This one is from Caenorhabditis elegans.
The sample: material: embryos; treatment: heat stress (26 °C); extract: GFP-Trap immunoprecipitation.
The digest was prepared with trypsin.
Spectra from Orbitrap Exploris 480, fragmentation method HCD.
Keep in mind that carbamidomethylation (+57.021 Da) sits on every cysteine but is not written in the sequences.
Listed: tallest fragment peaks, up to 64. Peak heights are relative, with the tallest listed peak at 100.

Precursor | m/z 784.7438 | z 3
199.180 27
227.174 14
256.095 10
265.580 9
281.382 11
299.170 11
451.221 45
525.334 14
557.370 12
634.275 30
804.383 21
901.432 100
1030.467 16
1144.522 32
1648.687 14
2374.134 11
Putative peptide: IIGQILSQQNINEPGIDDQTR
Probability: 90%
Modifications: none; Formula: C99H166N30O36; Share of listed intensity explained: 82%; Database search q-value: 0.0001; From protein: Exportin-T (CELE_T16G12.6, Q22529); Protein's organism: Caenorhabditis elegans; Order not shown by the fragments: G3-I5, L6-I11, G15-I16, D17-R21
Peak labels: a2 = 199.180 | b2 = 227.174 | internal IGQ = 299.170 | y8 2+ = 451.221 | b5 = 525.334 | y5 = 634.275 | y7 = 804.383 | y8 = 901.432 | y9 = 1030.467 | y10 = 1144.522